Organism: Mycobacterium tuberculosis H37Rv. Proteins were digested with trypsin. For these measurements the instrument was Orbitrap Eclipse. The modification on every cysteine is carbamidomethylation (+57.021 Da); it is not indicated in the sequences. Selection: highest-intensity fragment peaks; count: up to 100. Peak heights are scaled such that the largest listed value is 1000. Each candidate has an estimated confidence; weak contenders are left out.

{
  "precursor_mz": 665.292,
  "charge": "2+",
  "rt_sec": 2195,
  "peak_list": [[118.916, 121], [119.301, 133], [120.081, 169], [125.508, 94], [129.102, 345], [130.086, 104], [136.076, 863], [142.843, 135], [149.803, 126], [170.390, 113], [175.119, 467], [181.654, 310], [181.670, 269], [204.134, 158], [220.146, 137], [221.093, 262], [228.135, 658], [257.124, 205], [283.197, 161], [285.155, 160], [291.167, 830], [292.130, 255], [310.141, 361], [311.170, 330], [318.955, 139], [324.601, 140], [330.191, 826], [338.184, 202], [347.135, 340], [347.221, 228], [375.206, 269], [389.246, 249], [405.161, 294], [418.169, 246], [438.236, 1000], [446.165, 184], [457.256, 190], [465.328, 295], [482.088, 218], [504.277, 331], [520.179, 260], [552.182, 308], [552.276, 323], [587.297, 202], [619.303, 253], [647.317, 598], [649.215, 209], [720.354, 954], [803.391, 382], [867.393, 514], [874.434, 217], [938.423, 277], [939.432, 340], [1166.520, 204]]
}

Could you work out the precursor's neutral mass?
Applying (m/z − 1.00728) × 2 yields 1328.569 Da.

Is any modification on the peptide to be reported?
Yes, the following: oxidation on M6.

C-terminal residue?
It is arginine (R).

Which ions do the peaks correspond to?
175.119 [y1]; 389.246 [y3]; 504.277 [y4]; 619.303 [y5]; 720.354 [y6]; 867.393 [y7]; 938.423 [y8]; 1166.520 [y11]; 221.093 [b2]; 803.391 [y7-CH4SO]; 446.165 [b5-NH3]; 136.076 [imm. Y]

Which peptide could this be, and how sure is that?
YGGNAM[+15.9949]TDDTLR [99%]

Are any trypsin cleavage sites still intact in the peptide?
Missed sites: 0.

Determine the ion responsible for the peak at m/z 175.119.
m/z 175.119 is labelled y1, which refers to the last residue (R), charge 1+.